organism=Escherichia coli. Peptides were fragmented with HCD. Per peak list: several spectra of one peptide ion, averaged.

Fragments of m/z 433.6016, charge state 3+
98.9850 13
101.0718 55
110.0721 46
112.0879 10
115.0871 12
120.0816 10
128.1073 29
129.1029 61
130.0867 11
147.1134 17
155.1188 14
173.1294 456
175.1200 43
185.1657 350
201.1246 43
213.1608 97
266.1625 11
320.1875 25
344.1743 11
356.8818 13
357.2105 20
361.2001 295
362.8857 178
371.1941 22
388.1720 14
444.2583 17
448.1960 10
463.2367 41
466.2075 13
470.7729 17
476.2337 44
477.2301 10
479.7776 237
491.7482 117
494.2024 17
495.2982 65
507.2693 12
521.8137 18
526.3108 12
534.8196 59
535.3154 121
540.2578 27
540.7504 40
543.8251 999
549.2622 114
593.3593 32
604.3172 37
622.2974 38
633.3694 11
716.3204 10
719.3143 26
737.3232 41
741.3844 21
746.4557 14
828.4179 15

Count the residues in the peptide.
The peptide is 12 residues long.

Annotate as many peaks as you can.
147.1134 (y1), 633.3694 (y6), 746.4557 (y7), 495.2982 (y9++), 543.8251 (y10++), 362.8857 (y10+++), 593.3593 (y11++), 213.1608 (b2), 129.1029 (y1-H2O), 130.0867 (y1-NH3), 201.1246 (y2-NH3), 534.8196 (y10-H2O++), 185.1657 (a2), 112.0879 (Imm-R-NH3)

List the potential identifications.
* IVPSRITGTRAK: 0.99